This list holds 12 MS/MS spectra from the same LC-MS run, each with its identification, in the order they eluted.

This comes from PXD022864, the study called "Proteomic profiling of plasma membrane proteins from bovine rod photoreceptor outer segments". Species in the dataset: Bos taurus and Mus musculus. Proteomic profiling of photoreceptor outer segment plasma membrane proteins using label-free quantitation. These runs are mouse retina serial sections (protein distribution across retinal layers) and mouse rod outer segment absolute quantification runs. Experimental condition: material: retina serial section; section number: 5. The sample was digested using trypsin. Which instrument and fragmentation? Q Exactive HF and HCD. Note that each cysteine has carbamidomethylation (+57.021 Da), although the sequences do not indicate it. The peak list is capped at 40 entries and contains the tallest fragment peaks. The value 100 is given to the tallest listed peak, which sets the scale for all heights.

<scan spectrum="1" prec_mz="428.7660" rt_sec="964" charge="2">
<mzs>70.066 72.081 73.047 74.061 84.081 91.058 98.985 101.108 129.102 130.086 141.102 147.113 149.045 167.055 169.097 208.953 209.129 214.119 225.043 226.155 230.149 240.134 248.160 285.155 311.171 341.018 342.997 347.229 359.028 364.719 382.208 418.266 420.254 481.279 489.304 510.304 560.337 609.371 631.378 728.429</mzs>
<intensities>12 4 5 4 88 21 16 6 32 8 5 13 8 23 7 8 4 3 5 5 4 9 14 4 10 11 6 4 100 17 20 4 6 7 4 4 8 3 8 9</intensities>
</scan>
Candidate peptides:
* KPAAAAVTK, probability 0.99
Precursor error: -0.4 ppm
Bonds covered: 8 of 8
Neutral mass: 855.517 Da
Ions assigned: 84.081 = imm. K-NH3, 129.102 = y1-H2O, 382.208 = internal PAAAA, 364.719 = y8^2, 248.160 = y2, 147.113 = y1, 70.066 = imm. P, 311.171 = internal PAAA, 728.429 = y8, 240.134 = internal PAA, 631.378 = y7, 130.086 = y1-NH3, 560.337 = y6, 481.279 = internal PAAAAV, 101.108 = a1, 420.254 = prec-NH3^2, 226.155 = b2, 510.304 = b6, 285.155 = internal AAAA, 418.266 = y4, 72.081 = imm. V, 230.149 = y2-H2O, 209.129 = b2-NH3, 74.061 = imm. T, 489.304 = y5, 347.229 = y3, 609.371 = b7, 214.119 = internal AAA

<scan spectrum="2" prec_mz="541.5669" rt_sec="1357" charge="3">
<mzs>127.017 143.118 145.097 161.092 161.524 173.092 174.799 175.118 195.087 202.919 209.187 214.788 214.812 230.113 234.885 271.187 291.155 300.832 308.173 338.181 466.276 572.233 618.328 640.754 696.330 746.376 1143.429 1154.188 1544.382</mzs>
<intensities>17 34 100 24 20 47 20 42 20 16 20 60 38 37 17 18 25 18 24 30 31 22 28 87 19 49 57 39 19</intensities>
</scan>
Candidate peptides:
* TAGIHGDCDDDKYR, probability 0.99
Precursor error: -0.1 ppm
Bonds covered: 9 of 13
Neutral mass: 1621.679 Da
Ions assigned: 145.097 = a2, 640.754 = y10^2, 1143.429 = y9, 173.092 = b2, 175.118 = y1, 230.113 = b3, 466.276 = y3, 338.181 = y2, 291.155 = y4^2, 308.173 = internal GIH, 195.087 = internal HG, 696.330 = y5

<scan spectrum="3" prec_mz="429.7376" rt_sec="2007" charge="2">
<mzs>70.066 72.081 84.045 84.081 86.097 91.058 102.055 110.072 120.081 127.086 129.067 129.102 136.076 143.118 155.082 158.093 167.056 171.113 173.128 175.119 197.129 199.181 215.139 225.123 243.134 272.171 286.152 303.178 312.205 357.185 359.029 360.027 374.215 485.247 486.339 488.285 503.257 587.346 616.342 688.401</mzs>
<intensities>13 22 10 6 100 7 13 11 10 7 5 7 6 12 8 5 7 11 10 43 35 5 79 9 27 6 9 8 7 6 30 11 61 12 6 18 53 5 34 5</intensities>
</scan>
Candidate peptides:
* ELLEAQR, probability 0.98
Precursor error: -0.0 ppm
Bonds covered: 5 of 6
Neutral mass: 857.461 Da
Ions assigned: 86.097 = imm. L/I, 215.139 = a2, 374.215 = y3, 503.257 = y4, 175.119 = y1, 616.342 = y5, 243.134 = b2, 102.055 = a1, 485.247 = y4-H2O, 84.045 = imm. E-H2O, 225.123 = b2-H2O, 286.152 = y2-NH3, 303.178 = y2, 357.185 = y3-NH3, 158.093 = y1-NH3

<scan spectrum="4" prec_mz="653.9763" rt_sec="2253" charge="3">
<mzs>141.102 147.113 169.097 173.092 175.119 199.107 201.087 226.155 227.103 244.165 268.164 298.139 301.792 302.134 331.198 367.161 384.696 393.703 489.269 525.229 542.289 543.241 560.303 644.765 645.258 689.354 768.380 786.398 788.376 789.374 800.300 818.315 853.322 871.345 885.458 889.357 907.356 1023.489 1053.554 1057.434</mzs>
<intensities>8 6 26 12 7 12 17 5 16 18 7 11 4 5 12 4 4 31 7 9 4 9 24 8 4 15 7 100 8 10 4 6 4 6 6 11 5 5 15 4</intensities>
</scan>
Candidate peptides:
* AETSESSGSAPAVPEASASPK, probability 0.99
Precursor error: +0.1 ppm
Bonds covered: 11 of 20
Protein match: Methyl-CpG-binding protein 2 (Mecp2, Q9Z2D6)
Location: 62-82
Neutral mass: 1958.907 Da
Ions assigned: 786.398 = y8, 393.703 = y8^2, 169.097 = internal AP, 560.303 = y6, 244.165 = y2, 201.087 = b2, 227.103 = internal PE, 1053.554 = y11, 689.354 = y7, 331.198 = y3, 199.107 = internal PE-CO, 173.092 = a2, 298.139 = internal PEA, 889.357 = b10-H2O, 543.241 = internal PEASAS, 141.102 = internal AP-CO, 489.269 = y5, 268.164 = internal PAV, 768.380 = y8-H2O, 885.458 = y9, 818.315 = b9-H2O, 147.113 = y1, 907.356 = b10, 226.155 = y2-H2O, 302.134 = b3, 1057.434 = b12-H2O, 384.696 = y8-H2O^2, 542.289 = y6-H2O

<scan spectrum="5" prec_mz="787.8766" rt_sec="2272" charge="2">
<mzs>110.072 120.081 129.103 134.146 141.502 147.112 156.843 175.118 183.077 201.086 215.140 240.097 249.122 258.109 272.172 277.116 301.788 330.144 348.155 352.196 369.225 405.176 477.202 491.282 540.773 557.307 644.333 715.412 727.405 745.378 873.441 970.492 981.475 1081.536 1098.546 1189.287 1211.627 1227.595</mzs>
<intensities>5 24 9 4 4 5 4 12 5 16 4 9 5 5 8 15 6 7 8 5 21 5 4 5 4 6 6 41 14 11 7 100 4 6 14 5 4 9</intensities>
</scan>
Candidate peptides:
* EAFEQPQTSSTPPR, probability 0.99
Precursor error: +0.9 ppm
Bonds covered: 11 of 13
Neutral mass: 1573.739 Da
Ions assigned: 970.492 = y9, 120.081 = imm. F, 369.225 = y3, 201.086 = b2, 277.116 = internal FE, 1098.546 = y10, 175.118 = y1, 745.378 = y7, 240.097 = internal EQ-H2O, 1227.595 = y11, 272.172 = y2, 348.155 = b3, 873.441 = y8, 330.144 = b3-H2O, 557.307 = y5, 644.333 = y6, 1081.536 = y10-NH3, 258.109 = internal EQ, 249.122 = internal FE-CO, 352.196 = y3-NH3, 405.176 = internal FEQ, 183.077 = b2-H2O, 540.773 = y10-H2O^2, 477.202 = b4

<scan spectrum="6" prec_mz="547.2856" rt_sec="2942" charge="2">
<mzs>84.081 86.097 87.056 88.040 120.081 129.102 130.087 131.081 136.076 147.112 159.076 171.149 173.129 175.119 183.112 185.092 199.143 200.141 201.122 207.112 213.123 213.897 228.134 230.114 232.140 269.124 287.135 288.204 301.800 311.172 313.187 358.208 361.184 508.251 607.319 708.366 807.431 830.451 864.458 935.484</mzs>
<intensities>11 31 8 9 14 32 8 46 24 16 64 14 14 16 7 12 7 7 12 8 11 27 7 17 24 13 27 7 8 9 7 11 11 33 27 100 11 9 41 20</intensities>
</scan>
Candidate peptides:
* SAAGVTVFEGR, probability 0.99
Precursor error: +0.3 ppm
Bonds covered: 9 of 10
Neutral mass: 1092.557 Da
Ions assigned: 708.366 = y6, 159.076 = b2, 131.081 = a2, 864.458 = y8, 508.251 = y4, 287.135 = b4, 607.319 = y5, 232.140 = y2, 935.484 = y9, 230.114 = b3, 175.119 = y1, 173.129 = internal VT-CO, 120.081 = imm. F, 269.124 = b4-H2O, 201.122 = internal VT, 361.184 = y3, 807.431 = y7, 228.134 = internal AGV, 183.112 = internal VT-H2O

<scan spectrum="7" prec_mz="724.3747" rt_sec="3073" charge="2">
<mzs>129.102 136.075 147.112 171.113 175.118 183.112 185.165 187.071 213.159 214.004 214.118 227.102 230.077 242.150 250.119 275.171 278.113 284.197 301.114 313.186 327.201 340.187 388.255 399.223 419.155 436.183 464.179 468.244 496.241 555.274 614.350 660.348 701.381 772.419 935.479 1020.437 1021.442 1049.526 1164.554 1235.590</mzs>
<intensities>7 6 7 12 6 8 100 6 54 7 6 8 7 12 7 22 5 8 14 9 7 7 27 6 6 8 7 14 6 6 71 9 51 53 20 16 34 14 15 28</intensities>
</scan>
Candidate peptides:
* LVADNYASPELGAK, probability 0.99
Precursor error: -0.4 ppm
Bonds covered: 10 of 13
Protein match: Retinol-binding protein 3 (Rbp3, P49194)
Location: 945-958
Neutral mass: 1446.735 Da
Ions assigned: 185.165 = a2, 614.350 = y6, 213.159 = b2, 772.419 = y8, 701.381 = y7, 1235.590 = y12, 388.255 = y4, 275.171 = y3, 935.479 = y9, 1164.554 = y11, 468.244 = y9^2, 1049.526 = y10, 301.114 = internal ADN, 171.113 = internal VA, 242.150 = internal LGA, 284.197 = b3, 227.102 = internal PE, 436.183 = internal NYAS, 129.102 = y1-H2O, 464.179 = internal ADNY, 340.187 = internal PEL, 250.119 = internal NY-CO, 147.112 = y1, 230.077 = internal DN, 399.223 = b4, 187.071 = internal AD, 496.241 = b5-NH3, 136.075 = imm. Y, 278.113 = internal NY

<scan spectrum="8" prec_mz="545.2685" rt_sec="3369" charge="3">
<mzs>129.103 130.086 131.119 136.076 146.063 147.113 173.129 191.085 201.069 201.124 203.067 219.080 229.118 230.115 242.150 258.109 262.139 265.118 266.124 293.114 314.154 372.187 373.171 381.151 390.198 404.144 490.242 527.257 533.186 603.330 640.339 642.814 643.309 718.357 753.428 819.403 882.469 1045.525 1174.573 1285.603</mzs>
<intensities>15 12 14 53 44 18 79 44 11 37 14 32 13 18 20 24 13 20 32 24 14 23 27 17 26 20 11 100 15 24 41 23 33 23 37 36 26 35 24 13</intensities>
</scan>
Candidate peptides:
* MSIQEYELIHQDK, probability 0.99
Precursor error: +1.2 ppm
Bonds covered: 10 of 12
Protein match: Phosducin (Pdc, Q9QW08)
Location: 70-82
Neutral mass: 1632.784 Da
Ions assigned: 527.257 = y4, 173.129 = internal SI-CO, 136.076 = imm. Y, 191.085 = a2, 640.339 = y5, 201.124 = internal SI, 753.428 = y6, 1045.525 = y8, 643.309 = y10-NH3^2, 219.080 = b2, 266.124 = internal HQ, 373.171 = y3-NH3, 390.198 = y3, 882.469 = y7, 293.114 = internal EY, 1174.573 = y9, 258.109 = internal QE, 642.814 = y10-H2O^2, 372.187 = y3-H2O, 242.150 = internal IQ, 265.118 = internal EY-CO, 230.115 = internal QE-CO, 147.113 = y1, 381.151 = internal HQD, 129.103 = y1-H2O, 314.154 = b3-H2O, 1285.603 = y10-NH3, 262.139 = y2, 130.086 = y1-NH3, 201.069 = b2-H2O

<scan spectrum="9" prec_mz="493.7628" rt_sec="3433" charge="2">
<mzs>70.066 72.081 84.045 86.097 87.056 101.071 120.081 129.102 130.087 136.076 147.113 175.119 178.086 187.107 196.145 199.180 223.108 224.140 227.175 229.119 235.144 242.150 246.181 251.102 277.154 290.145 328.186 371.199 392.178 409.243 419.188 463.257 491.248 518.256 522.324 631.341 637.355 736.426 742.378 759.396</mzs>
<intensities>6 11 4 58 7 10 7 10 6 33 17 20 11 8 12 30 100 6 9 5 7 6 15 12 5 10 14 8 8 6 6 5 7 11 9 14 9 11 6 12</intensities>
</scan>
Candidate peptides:
* SYVDLYVK, probability 0.99
Precursor error: -1.0 ppm
Bonds covered: 6 of 7
Neutral mass: 985.511 Da
Ions assigned: 223.108 = a2, 86.097 = imm. L/I, 136.076 = imm. Y, 147.113 = y1, 246.181 = y2, 328.186 = internal VDL, 251.102 = b2, 736.426 = y6, 72.081 = imm. V, 129.102 = y1-H2O, 522.324 = y4, 637.355 = y5, 392.178 = internal DLY, 491.248 = internal YVDL, 409.243 = y3, 130.087 = y1-NH3, 229.119 = internal DL, 277.154 = internal LY

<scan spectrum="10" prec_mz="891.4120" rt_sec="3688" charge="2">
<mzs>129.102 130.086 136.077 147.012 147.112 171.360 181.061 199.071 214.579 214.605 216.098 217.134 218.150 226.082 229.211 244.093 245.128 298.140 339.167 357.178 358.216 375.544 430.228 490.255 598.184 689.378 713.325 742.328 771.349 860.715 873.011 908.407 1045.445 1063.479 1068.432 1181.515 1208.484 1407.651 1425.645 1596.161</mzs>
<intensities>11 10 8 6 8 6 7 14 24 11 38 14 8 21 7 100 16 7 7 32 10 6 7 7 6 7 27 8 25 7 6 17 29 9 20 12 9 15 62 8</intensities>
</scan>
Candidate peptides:
* NEIPFLCHSSTDYAK, probability 0.99
Precursor error: +0.2 ppm
Bonds covered: 8 of 14
Neutral mass: 1780.809 Da
Ions assigned: 244.093 = b2, 1425.645 = y12, 216.098 = a2, 357.178 = b3, 713.325 = y12^2, 771.349 = y7, 226.082 = b2-H2O, 1068.432 = y9, 908.407 = y8, 245.128 = internal PF, 1407.651 = y12-H2O, 217.134 = internal PF-CO, 1181.515 = y10, 129.102 = y1-H2O, 130.086 = y1-NH3, 147.112 = y1, 218.150 = y2, 742.328 = internal PFLCHS, 136.077 = imm. Y, 339.167 = b3-H2O

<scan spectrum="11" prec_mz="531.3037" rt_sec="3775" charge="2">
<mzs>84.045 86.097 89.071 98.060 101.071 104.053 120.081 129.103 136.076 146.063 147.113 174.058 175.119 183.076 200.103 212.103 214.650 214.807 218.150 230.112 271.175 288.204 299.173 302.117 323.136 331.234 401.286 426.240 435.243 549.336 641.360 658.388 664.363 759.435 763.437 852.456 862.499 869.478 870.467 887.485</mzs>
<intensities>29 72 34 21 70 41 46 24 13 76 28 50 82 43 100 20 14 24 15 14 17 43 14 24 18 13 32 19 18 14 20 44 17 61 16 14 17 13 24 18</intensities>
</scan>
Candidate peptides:
* AQVVDAFLAK, probability 0.99
Precursor error: +1.1 ppm
Bonds covered: 7 of 9
Protein match: Conserved oligomeric Golgi complex subunit 6 (Cog6, Q8R3I3)
Location: 150-159
Neutral mass: 1060.593 Da
Ions assigned: 200.103 = b2, 86.097 = imm. L/I, 101.071 = imm. Q, 120.081 = imm. F, 183.076 = b2-NH3, 84.045 = imm. Q-NH3, 147.113 = y1, 129.103 = y1-H2O, 862.499 = y8, 271.175 = a3, 664.363 = y6, 763.437 = y7, 218.150 = y2, 299.173 = b3, 549.336 = y5, 331.234 = y3

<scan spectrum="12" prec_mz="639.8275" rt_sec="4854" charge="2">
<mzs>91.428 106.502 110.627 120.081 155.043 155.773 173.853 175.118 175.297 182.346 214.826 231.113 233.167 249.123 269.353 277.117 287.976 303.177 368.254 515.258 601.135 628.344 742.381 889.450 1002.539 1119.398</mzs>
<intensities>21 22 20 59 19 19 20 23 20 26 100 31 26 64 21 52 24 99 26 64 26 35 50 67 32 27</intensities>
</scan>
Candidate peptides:
* EFLFNLPDQR, probability 0.99
Precursor error: +0.0 ppm
Bonds covered: 7 of 9
Protein match: ATPase family, AAA domain containing 2B (Atad2b, E9Q166)
Location: 566-575
Neutral mass: 1277.640 Da
Ions assigned: 303.177 = y2, 889.450 = y7, 249.123 = a2, 515.258 = y4, 120.081 = imm. F, 277.117 = b2, 742.381 = y6, 628.344 = y5, 1002.539 = y8, 175.118 = y1